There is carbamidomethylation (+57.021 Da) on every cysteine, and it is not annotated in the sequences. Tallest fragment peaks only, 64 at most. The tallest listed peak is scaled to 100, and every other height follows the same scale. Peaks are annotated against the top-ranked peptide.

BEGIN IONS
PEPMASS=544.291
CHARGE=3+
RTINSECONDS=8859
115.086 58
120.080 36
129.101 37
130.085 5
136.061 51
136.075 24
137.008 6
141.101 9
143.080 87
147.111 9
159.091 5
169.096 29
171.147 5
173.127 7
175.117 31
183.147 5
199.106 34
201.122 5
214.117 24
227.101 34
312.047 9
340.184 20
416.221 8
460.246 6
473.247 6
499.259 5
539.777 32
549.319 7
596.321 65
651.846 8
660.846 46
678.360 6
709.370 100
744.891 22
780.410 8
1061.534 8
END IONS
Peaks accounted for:
| m/z | ion |
|---|---|
| 175.117 | y1 |
| 549.319 | y4 |
| 678.360 | y5 |
| 539.777 | y9^2 |
| 596.321 | y10^2 |
| 660.846 | y11^2 |
| 709.370 | y12^2 |
| 473.247 | y12^3 |
| 744.891 | y13^2 |
| 780.410 | y14^2 |
| 143.080 | b2 |
| 214.117 | b3 |
| 1061.534 | y9-17 |
| 651.846 | y11-18^2 |
| 115.086 | a2 |
| 141.101 | internal AP-28 |
| 169.096 | internal AP |
| 173.127 | internal LS-28 |
| 199.106 | internal PE-28 |
| 201.122 | internal LS |
| 227.101 | internal PE |
| 340.184 | internal PEL |
| 120.080 | imm F |
Best hit: AAAPELSALEEAFRR, confident
Explained intensity: 80%; Cleavages seen: 9 of 14; Observed mass: 1629.851 Da

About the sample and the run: The study covers Macaca mulatta and Rattus norvegicus. Digestion enzyme: trypsin. What were the spectra measured on? Q Exactive.